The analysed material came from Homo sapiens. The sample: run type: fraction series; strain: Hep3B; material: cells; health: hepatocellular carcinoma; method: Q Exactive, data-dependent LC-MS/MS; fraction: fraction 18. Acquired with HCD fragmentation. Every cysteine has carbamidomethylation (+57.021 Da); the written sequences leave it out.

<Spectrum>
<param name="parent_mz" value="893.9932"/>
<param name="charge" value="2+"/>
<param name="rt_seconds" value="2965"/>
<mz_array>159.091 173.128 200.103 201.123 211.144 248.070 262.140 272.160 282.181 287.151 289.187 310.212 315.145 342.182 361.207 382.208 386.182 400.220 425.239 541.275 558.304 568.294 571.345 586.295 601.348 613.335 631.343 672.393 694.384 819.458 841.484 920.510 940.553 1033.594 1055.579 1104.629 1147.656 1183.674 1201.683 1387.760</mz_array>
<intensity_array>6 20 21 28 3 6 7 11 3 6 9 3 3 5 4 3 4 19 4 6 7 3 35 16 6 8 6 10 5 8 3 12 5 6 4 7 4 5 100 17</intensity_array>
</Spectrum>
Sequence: SIAQWPALTFTPLVDK
Estimated confidence: 99%
Lower-ranked matches: nothing close
Mods: none | Formula: C85H131N19O23 | Monoisotopic mass: 1785.9665 Da | Bonds covered: 12 of 15 | Protein match: Lysine-specific demethylase 3B (KDM3B, Q7LBC6) | Position in protein: 113-128 | Precursor neutral mass: 1785.972 Da
Assignments: y11+ = 1201.683, y5+ = 571.345, b2+ = 201.123, int(AQ) = 200.103, a2+ = 173.128, b4+ = 400.220, y12+ = 1387.760, b5+ = 586.295, y8+ = 920.510, b3+ = 272.160, y6+ = 672.393, y7+ = 819.458, a5+ = 558.304, y2+ = 262.140, y10+ = 1104.629, int(PALTFT) = 631.343, y9+ = 1033.594, W immonium = 159.091, y11++ = 601.348, int(QW-CO) = 287.151, y11-H2O+ = 1183.674, y12++ = 694.384, y3+ = 361.207, int(AQW) = 386.182, int(PLVD) = 425.239, b4-H2O+ = 382.208, int(PAL) = 282.181, int(QW) = 315.145, int(PL) = 211.144, int(PLV) = 310.212